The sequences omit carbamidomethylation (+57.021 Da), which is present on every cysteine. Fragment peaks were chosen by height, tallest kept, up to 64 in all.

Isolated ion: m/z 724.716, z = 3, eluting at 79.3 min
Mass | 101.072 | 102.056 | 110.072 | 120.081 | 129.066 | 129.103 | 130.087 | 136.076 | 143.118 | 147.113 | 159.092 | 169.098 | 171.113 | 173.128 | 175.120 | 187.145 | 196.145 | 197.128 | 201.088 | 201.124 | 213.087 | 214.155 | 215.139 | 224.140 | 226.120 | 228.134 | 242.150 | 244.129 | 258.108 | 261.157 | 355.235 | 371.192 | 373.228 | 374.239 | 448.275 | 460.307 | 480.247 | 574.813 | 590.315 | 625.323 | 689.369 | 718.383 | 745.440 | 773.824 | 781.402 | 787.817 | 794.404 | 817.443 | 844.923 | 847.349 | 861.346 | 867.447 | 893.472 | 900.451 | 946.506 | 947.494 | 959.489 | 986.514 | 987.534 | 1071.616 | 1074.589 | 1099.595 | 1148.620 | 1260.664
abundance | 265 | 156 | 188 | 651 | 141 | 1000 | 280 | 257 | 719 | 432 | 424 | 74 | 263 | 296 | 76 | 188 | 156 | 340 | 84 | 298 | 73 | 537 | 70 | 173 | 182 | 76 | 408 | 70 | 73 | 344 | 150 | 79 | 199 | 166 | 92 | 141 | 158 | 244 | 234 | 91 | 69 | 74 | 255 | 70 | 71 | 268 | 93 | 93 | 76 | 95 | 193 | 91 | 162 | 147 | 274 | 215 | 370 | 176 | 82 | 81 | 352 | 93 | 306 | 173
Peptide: QLLQEAEVWKEQVSELNK at M+1
Match probability: 0.90
Modified residues: none
Molecular formula: C96H155N25O32
Calculated mass: 2170.1270 Da
Backbone bonds with an ion: 10 of 17
Residues the ladder does not order: Q1-L2, E5-V8, K10-E11, Q12-V13, S14-E15
Peaks accounted for:
- 129.103: y1-H2O
- 214.155: a2
- 147.113: y1
- 159.092: immonium W
- 242.150: b2
- 1074.589: y9
- 261.157: y2
- 130.087: y1-NH3
- 101.072: a1
- 590.315: y5
- 947.494: b16-NH3 2+
- 224.140: b2-H2O
- 1260.664: y10
- 374.239: y3
- 893.472: b8-H2O
- 102.056: immonium E
- 355.235: b3
- 900.451: y15-NH3 2+
- 794.404: b7-H2O
- 817.443: y7
- 371.192: int LQE
- 844.923: y14 2+
- 718.383: p-H2O 3+
- 244.129: y2-NH3

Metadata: Species: Homo sapiens. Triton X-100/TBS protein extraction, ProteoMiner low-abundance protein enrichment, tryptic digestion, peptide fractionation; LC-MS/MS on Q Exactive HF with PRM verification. Conditions of this sample: material: liver tissue; method: LC-MS/MS, Q Exactive HF. The protein sample was treated with trypsin for digestion. Fragmentation was carried out by HCD.